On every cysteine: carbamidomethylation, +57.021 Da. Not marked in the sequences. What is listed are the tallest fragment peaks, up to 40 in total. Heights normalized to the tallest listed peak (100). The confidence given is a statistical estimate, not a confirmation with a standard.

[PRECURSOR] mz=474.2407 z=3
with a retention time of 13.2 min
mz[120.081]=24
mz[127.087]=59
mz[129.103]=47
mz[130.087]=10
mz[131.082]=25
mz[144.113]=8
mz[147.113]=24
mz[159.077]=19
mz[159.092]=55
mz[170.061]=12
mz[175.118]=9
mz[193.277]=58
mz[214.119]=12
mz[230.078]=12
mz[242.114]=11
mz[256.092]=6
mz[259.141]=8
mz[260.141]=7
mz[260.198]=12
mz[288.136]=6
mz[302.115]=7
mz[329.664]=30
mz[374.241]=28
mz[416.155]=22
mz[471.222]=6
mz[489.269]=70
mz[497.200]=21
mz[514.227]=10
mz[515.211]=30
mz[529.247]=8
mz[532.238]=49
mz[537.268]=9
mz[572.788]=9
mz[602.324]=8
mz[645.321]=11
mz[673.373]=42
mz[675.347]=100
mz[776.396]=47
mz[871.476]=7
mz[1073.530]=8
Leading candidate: [Carbamyl]-KSASDLTWDNLK
How sure: almost certain, 99%
PTMs: carbamylation on the N-terminus | Formula: C61H97N17O22 | Error: +0.6 ppm | Explained intensity: 72% | Bonds covered: 8 of 11 | Species: Homo sapiens
Peak assignments:
- y1-H2O, 129.103
- y1-NH3, 130.087
- internal-SA-CO, 131.082
- a1, 144.113
- y1, 147.113
- internal-SA, 159.077
- imm(W), 159.092
- internal-DN, 230.078
- b2-NH3, 242.114
- b2, 259.141
- internal-TW-CO, 260.141
- y2, 260.198
- internal-TW, 288.136
- internal-WD, 302.115
- y5-NH3 2+, 329.664
- y3, 374.241
- internal-WDN, 416.155
- y4, 489.269
- b5-H2O, 514.227
- b5-NH3, 515.211
- b5, 532.238
- y9-H2O 2+, 537.268
- y10-H2O 2+, 572.788
- b6, 645.321
- y5, 675.347
- y6, 776.396
- y7-H2O, 871.476
- y9-H2O, 1073.530

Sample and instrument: The specimen is from Homo sapiens. enzyme=trypsin. Note that fragmentation was by HCD.